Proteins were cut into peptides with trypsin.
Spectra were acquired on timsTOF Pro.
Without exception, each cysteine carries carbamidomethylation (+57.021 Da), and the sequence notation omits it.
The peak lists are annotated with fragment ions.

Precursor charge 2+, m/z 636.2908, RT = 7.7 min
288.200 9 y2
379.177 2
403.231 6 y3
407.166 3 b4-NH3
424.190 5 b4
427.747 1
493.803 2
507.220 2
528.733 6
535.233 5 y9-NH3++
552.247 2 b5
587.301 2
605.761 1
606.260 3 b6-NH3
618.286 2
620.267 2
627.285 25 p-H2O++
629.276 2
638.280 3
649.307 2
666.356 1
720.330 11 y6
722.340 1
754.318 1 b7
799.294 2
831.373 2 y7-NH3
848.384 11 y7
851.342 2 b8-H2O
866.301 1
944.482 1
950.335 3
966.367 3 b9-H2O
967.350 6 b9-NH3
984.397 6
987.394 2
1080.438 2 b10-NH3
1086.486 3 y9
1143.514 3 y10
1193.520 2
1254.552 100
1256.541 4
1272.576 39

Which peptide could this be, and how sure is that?
QGTHQAMDDIR, 99%

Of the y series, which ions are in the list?
y2, y3, y6, y7, y9 and y10.